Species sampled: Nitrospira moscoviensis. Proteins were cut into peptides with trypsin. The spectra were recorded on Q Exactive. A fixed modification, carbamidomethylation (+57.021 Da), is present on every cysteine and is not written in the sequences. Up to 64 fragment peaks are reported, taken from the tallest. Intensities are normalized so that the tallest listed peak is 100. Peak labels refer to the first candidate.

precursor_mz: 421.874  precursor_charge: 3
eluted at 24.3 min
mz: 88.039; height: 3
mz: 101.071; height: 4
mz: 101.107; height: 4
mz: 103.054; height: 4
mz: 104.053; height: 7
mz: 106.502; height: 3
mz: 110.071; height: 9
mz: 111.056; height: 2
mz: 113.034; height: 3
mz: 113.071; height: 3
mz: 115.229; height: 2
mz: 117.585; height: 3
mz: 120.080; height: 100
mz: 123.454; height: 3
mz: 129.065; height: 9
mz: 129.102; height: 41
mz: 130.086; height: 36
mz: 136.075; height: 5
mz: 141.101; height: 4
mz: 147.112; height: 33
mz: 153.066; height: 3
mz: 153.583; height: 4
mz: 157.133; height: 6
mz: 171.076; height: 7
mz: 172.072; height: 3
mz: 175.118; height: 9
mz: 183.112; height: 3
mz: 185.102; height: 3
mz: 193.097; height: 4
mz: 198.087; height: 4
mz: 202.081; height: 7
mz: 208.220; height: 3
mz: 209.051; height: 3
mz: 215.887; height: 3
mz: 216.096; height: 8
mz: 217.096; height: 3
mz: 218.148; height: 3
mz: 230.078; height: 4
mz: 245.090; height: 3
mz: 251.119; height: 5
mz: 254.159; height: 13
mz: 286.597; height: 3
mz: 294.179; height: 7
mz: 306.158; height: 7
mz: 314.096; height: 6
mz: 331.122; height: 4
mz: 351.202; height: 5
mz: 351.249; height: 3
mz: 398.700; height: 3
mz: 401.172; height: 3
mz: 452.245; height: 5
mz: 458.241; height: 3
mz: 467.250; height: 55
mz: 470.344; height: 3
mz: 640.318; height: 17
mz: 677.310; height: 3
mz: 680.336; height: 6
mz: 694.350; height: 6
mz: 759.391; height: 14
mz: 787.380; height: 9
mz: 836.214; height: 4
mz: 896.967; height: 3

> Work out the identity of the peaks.
y1 +K (147.112), y2 +F (294.179), y3 +G (351.202), y4 +T (452.245), y6 +PM (680.336), y8^2+ +PR (467.250), b2 +TN (216.096), b3 +D (331.122), y1-H2O (129.102), y1-NH3 (130.086), y8-H2O^2+ (458.241), b2-H2O (198.087), b3-NH3 (314.096), internal ND-CO (202.081), internal ND (230.078), internal PR (254.159), internal PRPMTG (640.318), imm. D (88.039), imm. K (101.107), imm. M (104.053), imm. F (120.080)

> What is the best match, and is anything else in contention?
TNDPRPMTGFK, probability 99%

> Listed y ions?
y1, y2, y3, y4, y6 and y8.

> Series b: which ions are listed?
b2 and b3.